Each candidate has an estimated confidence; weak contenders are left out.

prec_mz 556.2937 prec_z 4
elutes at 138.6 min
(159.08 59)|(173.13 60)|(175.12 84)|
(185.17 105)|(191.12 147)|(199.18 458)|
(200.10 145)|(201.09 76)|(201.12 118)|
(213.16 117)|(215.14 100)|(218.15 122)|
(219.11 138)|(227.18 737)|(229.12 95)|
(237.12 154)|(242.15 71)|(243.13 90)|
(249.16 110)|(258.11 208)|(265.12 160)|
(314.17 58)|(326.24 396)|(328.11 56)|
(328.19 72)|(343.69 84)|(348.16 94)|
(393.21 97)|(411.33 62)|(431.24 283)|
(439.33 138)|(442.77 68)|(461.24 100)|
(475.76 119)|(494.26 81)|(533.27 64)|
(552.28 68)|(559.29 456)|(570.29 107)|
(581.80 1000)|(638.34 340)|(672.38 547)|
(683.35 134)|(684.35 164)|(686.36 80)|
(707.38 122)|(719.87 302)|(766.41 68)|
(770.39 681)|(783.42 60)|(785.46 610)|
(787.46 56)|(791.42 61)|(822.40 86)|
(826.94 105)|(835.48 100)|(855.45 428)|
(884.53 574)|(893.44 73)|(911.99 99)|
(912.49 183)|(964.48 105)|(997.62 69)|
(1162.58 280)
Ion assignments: {"218.15": "y2", "494.26": "y4", "707.38": "y6", "835.48": "y7", "475.76": "y8^2", "533.27": "y9^2", "1162.58": "y10", "581.80": "y10^2", "638.34": "y11^2", "719.87": "y12^2", "770.39": "y13^2", "826.94": "y14^2", "855.45": "y15^2", "911.99": "y16^2", "200.10": "b3", "570.29": "b7", "201.12": "y2-NH3", "552.28": "b7-H2O", "766.41": "b9-H2O", "258.11": "GAE internal", "314.17": "AEL internal", "328.11": "PDD internal", "348.16": "FEA internal", "912.49": "y16^2 isotope"}
Interpretation: AAGAELGITYLPDDKGRFEAK [confident]
Chemical formula: C99H156N26O32
Monoisotopic mass: 2221.1379 Da
Matched intensity: 41%
Measured neutral mass: 2221.146 Da
Stretches of unproven order: A1-G3, A4-E5, G16-R17, F18-E19, A20-K21
Looks chimeric with: ILVLLQGQAR (2+, m/z 555.85): y1 175.12, b2 227.18, b3 326.24, y4 431.24, b4 439.33, y5 559.29, y6 672.38, y7 785.46, y8 884.53, y9 997.62

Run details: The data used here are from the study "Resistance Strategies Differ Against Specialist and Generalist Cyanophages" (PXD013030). Conditions of this sample: organism: Synechococcus; treatment: cyanophage infection. Digestion protease: trypsin. The fragmentation method was HCD, and the measurements were made on Q Exactive.